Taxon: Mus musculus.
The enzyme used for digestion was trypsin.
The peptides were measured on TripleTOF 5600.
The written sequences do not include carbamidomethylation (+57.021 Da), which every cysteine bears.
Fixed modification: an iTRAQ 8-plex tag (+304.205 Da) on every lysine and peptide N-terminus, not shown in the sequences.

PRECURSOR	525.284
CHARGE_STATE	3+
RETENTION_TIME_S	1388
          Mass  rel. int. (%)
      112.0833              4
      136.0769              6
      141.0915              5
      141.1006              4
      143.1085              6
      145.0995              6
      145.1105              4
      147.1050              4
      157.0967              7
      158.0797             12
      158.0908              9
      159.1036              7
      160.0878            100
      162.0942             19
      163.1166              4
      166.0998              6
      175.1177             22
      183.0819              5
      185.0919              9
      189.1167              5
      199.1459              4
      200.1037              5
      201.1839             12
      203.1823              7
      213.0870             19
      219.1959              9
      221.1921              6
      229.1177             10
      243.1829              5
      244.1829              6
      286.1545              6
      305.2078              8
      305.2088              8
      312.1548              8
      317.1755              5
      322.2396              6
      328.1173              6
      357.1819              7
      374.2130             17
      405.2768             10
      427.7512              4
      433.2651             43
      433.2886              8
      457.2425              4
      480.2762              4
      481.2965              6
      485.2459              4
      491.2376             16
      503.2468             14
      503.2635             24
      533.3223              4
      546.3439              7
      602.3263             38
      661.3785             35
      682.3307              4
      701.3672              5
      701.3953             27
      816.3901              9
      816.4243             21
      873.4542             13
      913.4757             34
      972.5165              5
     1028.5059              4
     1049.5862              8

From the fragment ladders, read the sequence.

Precursor m/z 525.284, charge 3+, neutral mass 1572.830 Da.

Series: y; read from: C-terminus; start: water plus a proton (19.018):
y1 175.1177: +156.0999 = R
y3 374.2130: +199.0953 = a gap that may be A + Q (this step gives no order)
y4 503.2635: +129.0505 = E
y5 602.3263: +99.0628 = V
y6 701.3953: +99.0690 = V
y7 816.4243: +115.0290 = D
y8 913.4757: +97.0514 = P
y9 1028.5059: +115.0302 = D
Difference between MH+ and the last y ion: 545.33 = a gap that may be L/I + Q, after taking off the terminal +304.21 (this step gives no order)

b fragments, read from the N-terminus, starting with one proton (1.007):
b1 433.2651: +432.2578 = Q with the terminal +304.21
b3 661.3785: +228.1134 = a gap that may be D + L/I, or E + V (this step gives no order)
b5 873.4542: +212.0757 = a gap that may be D + P (this step gives no order)
b6 972.5165: +99.0623 = V

The complement of y 1028.5059 lies 113.07 from b 433.2651: L/I

These singly charged ions give only part of the sequence: QLDPDVVE(199.0953 Da)R. L is written for L/I.

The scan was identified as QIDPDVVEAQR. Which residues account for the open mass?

199.0953 Da is AQ, whose residues add up to 199.096.
The peptide's calculated mass is 1572.841 Da.

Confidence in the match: almost certain
Identified fragments: 158.0908 -> y1-NH3 | 175.1177 -> y1 | 185.0919 -> internal DP-CO | 199.1459 -> internal VV | 200.1037 -> internal AQ | 213.0870 -> internal DP | 229.1177 -> internal ID | 286.1545 -> y2-NH3 | 312.1548 -> internal PDV | 357.1819 -> y3-NH3 | 374.2130 -> y3 | 405.2768 -> a1 | 433.2651 -> b1 | 457.2425 -> y8++ | 485.2459 -> y4-H2O | 503.2635 -> y4 | 602.3263 -> y5 | 661.3785 -> b3 | 701.3953 -> y6 | 816.4243 -> y7 | 873.4542 -> b5 | 913.4757 -> y8 | 972.5165 -> b6 | 1028.5059 -> y9